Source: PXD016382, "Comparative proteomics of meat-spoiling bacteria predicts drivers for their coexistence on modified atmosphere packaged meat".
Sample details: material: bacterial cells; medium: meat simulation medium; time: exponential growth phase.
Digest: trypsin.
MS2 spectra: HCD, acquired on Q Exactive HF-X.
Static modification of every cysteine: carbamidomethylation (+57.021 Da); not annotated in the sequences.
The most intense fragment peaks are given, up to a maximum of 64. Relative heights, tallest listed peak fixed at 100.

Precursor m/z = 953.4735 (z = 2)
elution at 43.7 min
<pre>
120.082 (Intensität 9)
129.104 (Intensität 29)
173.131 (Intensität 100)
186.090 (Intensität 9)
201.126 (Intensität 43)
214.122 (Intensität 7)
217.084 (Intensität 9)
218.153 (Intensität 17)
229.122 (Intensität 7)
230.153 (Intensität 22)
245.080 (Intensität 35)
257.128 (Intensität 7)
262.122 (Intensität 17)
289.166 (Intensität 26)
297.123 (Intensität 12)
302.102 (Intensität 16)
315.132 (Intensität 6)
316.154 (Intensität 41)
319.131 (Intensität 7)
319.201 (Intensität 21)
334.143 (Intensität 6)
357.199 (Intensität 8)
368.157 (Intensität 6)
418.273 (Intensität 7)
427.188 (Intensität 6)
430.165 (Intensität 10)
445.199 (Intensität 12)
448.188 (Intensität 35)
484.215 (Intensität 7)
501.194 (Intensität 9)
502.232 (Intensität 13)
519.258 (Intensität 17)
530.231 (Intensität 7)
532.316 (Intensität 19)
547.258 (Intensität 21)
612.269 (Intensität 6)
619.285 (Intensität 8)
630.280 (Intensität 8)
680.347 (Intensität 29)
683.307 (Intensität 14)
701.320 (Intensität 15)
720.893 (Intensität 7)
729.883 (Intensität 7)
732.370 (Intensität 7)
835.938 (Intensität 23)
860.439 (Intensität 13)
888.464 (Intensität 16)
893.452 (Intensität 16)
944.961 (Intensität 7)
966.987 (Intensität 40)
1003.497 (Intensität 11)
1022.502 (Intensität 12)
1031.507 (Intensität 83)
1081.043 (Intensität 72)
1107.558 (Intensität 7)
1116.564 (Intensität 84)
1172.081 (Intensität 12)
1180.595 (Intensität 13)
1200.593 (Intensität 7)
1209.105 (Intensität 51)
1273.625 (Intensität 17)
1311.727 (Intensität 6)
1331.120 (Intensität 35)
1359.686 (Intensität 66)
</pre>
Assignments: {"y2 +NR": 289.166, "y5 +TND": 619.285, "y6 +I": 732.370, "y8 +GV": 888.464, "y9 +D": 1003.497, "y12 +PMK": 1359.686, "y12 2+": 680.347, "y13 2+ +V": 729.883, "y15 2+ +FN": 860.439, "b3 +ADF": 334.143, "b4 +N": 448.188, "b5 +V": 547.258, "b5-NH3": 530.231, "precursor-NH3 2+": 944.961, "internal-PMK": 357.199, "F immonium": 120.082}
Hits:
- ADFNVPMKDGVITNDNR - 99%
Mods: none; Calculated mass: 1904.9051 Da; Bond coverage: 9 of 16; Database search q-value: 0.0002; Observed mass: 1904.932 Da; Order taken from the database: A1-D2, P6-K8, G10-V11, T13-D15, N16-R17
Likely interfering peptide: SLDEGQAVEFDTEEGNRGPQAVNVTKA [z=3] - b2 201.126, y2 218.153, b3 316.154, y3 319.201, y4 418.273, b4 445.199, y5 532.316, b6 630.280, b7 701.320, y13 1311.727